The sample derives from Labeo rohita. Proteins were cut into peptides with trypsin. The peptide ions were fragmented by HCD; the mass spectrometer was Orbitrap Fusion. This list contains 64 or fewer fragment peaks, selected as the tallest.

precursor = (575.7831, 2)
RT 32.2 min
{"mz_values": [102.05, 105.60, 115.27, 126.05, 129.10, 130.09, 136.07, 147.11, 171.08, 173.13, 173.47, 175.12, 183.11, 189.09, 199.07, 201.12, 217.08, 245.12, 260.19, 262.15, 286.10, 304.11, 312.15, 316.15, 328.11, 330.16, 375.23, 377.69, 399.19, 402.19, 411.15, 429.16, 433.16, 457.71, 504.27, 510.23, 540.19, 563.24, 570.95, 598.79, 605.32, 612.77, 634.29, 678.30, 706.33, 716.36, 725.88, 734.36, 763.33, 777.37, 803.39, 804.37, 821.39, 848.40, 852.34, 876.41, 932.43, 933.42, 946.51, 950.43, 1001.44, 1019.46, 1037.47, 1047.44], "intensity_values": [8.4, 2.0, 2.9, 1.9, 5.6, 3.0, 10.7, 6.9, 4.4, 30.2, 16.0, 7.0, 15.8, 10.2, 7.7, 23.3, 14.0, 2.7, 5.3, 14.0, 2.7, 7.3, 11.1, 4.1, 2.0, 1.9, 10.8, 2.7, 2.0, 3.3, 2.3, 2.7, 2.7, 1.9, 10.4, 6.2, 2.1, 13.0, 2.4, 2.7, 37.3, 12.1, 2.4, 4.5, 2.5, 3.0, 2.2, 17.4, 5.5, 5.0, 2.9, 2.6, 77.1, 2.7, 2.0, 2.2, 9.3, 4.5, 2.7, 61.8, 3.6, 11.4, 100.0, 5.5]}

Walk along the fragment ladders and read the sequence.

The precursor at m/z 575.7831 with charge 2+ has a neutral mass of 1149.552 Da.

Reading the y ions from the C-terminus, with water plus a proton (19.018) as the start:
y1 175.12: +156.10 = R
y2 262.15: +87.03 = S
y3 375.23: +113.08 = L/I
y4 504.27: +129.04 = E
y5 605.32: +101.05 = T
y6 734.36: +129.04 = E
y7 821.39: +87.03 = S
y8 950.43: +129.04 = E
y9 1037.47: +87.04 = S
MH+ minus the last y ion: 113.09 = L/I

Stepping through the b ions from the N-terminus, beginning from a proton (1.007):
b2 201.12: +200.11 = a gap that fits L/I + S, or T + V (order open)
b3 330.16: +129.04 = E

Peptide match ISESETEISR; calc. mass 1149.551 Da. These steps cannot tell L from I.

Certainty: 0.99
Annotated peaks: {"y1": 175.12, "y2": 262.15, "y3": 375.23, "y4": 504.27, "y5": 605.32, "y6": 734.36, "y7": 821.39, "y8": 950.43, "y9": 1037.47, "b2": 201.12, "b3": 330.16, "y2-NH3": 245.12, "y6-H2O": 716.36, "y7-H2O": 803.39, "y7-NH3": 804.37, "y7-H2O 2+": 402.19, "y8-H2O": 932.43, "y8-NH3": 933.42, "y9-H2O": 1019.46, "y9-H2O 2+": 510.23, "b2-H2O": 183.11, "b3-H2O": 312.15, "b4-H2O": 399.19, "a2": 173.13, "internal SE-CO": 189.09, "internal SE-H2O": 199.07, "internal SE": 217.08, "internal SES-H2O": 286.10, "internal SES": 304.11, "internal SESE": 433.16, "immonium E": 102.05}